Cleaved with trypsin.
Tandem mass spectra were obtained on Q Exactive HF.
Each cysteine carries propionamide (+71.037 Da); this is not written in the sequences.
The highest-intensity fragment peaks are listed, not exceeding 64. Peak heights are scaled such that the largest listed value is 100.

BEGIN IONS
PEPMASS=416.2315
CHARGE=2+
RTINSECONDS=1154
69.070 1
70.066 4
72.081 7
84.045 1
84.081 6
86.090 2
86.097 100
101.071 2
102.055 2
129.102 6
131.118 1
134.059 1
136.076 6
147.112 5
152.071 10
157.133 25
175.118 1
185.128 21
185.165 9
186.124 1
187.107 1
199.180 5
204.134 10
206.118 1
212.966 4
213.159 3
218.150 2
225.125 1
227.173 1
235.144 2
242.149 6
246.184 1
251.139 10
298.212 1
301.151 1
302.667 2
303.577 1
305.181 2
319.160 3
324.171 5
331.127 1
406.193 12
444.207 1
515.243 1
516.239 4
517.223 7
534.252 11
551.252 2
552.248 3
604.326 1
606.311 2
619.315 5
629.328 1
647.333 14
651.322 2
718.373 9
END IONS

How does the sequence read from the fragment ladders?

Precursor record: m/z 416.2315 | charge 2+ | neutral mass 830.448 Da.

y series, reading in from the C-terminus, initial value water plus a proton (19.018):
y1 147.112: +128.094 = K
y2 204.134: +57.022 = G
y3 319.160: +115.026 = D
y4 406.193: +87.033 = S
y5 534.252: +128.059 = Q
y6 647.333: +113.081 = L/I
y7 718.373: +71.040 = A
What remains between the final y ion and the whole peptide (MH+)? 113.08 = L/I

From a start of one proton (1.007), the b ions read from the N-terminal end:
b2 185.128: +184.121 = possibly A + L/I
b3 298.212: +113.084 = L/I

Peptide matched to the spectrum: LAIQSDGK, computed mass 830.450 Da. The masses do not tell L from I, so that choice is not read from the ladders.

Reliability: near certain, 99%
Ion assignments:
ion	m/z
Q-NH3 immonium	84.05
K-NH3 immonium	84.08
L/I immonium	86.10
Q immonium	101.07
y1-H2O+	129.10
y1+	147.11
a2+	157.13
b2+	185.13
y2-H2O+	186.12
y2-NH3+	187.11
y2+	204.13
internal-IQ	242.15
b3+	298.21
y3-H2O+	301.15
y3+	319.16
y6++	324.17
internal-QSD	331.13
y4+	406.19
internal-IQSD	444.21
y5-H2O+	516.24
y5-NH3+	517.22
y5+	534.25
y6-H2O+	629.33
y6+	647.33
y7+	718.37